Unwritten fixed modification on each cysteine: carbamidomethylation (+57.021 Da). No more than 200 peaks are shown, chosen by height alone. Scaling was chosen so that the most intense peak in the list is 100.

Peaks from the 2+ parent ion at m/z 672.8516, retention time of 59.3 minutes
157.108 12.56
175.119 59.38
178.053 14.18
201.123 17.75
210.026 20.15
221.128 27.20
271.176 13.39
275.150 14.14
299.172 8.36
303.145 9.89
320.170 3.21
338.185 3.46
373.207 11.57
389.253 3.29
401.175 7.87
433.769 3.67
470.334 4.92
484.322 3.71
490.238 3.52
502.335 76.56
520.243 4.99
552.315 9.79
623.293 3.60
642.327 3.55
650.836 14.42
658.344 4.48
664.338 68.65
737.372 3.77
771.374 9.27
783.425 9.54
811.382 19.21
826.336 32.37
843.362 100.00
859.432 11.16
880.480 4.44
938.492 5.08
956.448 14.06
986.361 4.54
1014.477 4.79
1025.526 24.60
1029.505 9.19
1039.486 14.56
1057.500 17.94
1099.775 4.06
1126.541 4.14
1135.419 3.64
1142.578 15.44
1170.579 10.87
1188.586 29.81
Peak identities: y1 +R = 175.12 | y3 +TI = 389.25 | y4 +L = 502.34 | y8 = 938.49 | y9 +S = 1025.53 | y10 +Y = 1188.59 | b2 +RY = 320.17 | b7 = 843.36 | b8 +L = 956.45 | b9 +T = 1057.50 | b10 +I = 1170.58 | y1-H2O = 157.11 | y2-NH3 = 271.18 | y4-H2O = 484.32 | b2-NH3 = 303.15 | b7-NH3 = 826.34 | b9-H2O = 1039.49 | b9-H2O 2+ = 520.24 | a9 = 1029.51 | a10 = 1142.58 | precursor-NH3 2+ = 664.34
Likeliest peptide: RYSSSFDLTIR
Probability correct: 0.99
Next best: n/a
Mods: none
Formula: C59H93N17O19
Explained intensity: 68%
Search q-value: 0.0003
Protein match: NAD(P)(+)--arginine ADP-ribosyltransferase (LOC106602776, A0A1S3RFN6)
Observed mass: 1343.689 Da

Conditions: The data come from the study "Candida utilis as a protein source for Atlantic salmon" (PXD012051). Sample species: Salmo salar. Sample conditions: material: blood plasma. enzyme=trypsin. Run on Q Exactive.